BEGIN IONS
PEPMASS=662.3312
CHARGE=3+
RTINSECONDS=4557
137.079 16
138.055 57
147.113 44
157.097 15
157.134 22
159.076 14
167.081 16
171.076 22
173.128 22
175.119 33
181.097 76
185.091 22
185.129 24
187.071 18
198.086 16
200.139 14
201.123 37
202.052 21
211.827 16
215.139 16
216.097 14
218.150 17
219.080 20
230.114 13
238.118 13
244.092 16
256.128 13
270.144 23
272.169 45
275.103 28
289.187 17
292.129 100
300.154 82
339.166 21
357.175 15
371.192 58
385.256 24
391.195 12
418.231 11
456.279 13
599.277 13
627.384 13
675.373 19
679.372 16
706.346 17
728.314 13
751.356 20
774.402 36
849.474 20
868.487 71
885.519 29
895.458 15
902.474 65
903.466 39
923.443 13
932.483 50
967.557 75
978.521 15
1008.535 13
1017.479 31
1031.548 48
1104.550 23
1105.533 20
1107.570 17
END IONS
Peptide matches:
  ADIALPSATQNEINEEAAK - confident
Formula: C83H137N23O33 | Monoisotopic mass: 1983.9749 Da | Precursor mass error: -1.6 ppm | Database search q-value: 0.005 | Neutral mass: 1983.972 Da
Matched peaks: {"147.113": "y1", "159.076": "a2", "187.071": "b2", "200.139": "y2-H2O", "201.123": "y2-NH3", "218.150": "y2", "238.118": "int(PSA-H2O)", "256.128": "int(PSA)", "289.187": "y3", "300.154": "b3", "339.166": "int(NEI-H2O)", "357.175": "int(NEI)", "371.192": "b4", "418.231": "y4", "599.277": "int(PSATQN)", "751.356": "y14++", "774.402": "y7", "1017.479": "y9"}

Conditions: Experimental condition: organism: human gut metagenome; material: feces. Proteins were subjected to digestion with trypsin. Tandem mass spectra were obtained on Q Exactive HF.